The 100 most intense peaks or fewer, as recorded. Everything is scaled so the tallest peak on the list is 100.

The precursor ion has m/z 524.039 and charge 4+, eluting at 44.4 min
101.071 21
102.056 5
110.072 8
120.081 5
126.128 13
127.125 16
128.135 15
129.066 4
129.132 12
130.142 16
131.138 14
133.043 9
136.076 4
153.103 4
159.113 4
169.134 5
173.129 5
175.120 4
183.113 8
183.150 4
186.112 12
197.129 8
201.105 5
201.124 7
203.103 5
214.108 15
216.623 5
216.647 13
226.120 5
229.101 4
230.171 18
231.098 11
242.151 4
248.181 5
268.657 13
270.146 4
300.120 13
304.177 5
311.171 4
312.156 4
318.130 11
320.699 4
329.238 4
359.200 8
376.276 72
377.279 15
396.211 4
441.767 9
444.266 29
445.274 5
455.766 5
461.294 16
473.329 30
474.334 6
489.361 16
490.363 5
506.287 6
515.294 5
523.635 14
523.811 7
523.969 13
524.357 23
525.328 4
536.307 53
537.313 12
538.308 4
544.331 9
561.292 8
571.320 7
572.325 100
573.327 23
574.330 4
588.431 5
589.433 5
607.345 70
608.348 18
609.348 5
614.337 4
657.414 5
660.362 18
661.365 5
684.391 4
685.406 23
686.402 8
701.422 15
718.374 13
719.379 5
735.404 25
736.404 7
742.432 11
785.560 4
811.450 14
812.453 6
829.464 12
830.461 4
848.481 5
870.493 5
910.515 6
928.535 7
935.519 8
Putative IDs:
1. [TMT6plex]-VN[Deamidated]QIGSVTESLQAC[Carbamidomethyl]K[TMT6plex] [more likely than not, 80%]
2. [TMT6plex]-VN[Deamidated]QIGSVTESIQAC[Carbamidomethyl]K[TMT6plex] [less likely, 15%]
Neutral mass: 2092.127 Da
Peak identities (top candidate):
* 572.325 = b3
* 376.276 = y1
* 607.345 = y3
* 536.307 = y2
* 444.266 = b2
* 735.404 = y4
* 573.327 = b3 isotope
* 685.406 = b4
* 101.071 = imm. Q
* 608.348 = y3 isotope
* 230.171 = cleaved tag
* 127.125 = tag reporter
* 130.142 = tag reporter
* 377.279 = y1 isotope
* 128.135 = tag reporter
* 131.138 = tag reporter
* 811.450 = b6-H2O
* 126.128 = tag reporter
* 718.374 = y4-NH3
* 268.657 = y2++
* 300.120 = internal TES-H2O
* 129.132 = tag reporter
* 829.464 = b6
* 537.313 = y2 isotope
* 231.098 = internal TE
* 742.432 = b5
* 318.130 = internal TES
* 133.043 = imm. C(cam)
* 544.331 = a3
* 935.519 = y6
* 183.113 = internal VT-H2O
* 201.124 = internal VT
* 736.404 = y4 isotope
* 928.535 = b7
* 812.453 = b6-H2O isotope
* 910.515 = b7-H2O
* 102.056 = imm. E
* 173.129 = internal VT-CO
* 609.348 = y3 2nd isotope
* 445.274 = b2 isotope
* 719.379 = y4-NH3 isotope
* 203.103 = internal TE-CO
* 848.481 = y5
* 304.177 = y3++
* 657.414 = a4
* 329.238 = b1
* 242.151 = internal QI
* 830.461 = b6 isotope
* 574.330 = b3 2nd isotope

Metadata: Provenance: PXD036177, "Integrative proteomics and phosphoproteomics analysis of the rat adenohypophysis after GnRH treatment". Source species: Rattus norvegicus. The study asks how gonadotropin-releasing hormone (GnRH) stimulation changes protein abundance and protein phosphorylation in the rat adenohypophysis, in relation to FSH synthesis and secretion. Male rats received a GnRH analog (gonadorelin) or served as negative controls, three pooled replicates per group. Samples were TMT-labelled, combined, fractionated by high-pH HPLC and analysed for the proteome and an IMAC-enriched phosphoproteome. Sample conditions: material: adenohypophysis; multiplexed conditions: negative control and GnRH (gonadorelin) treated. Proteolytic enzyme: trypsin. These are HCD spectra acquired on Q Exactive HF.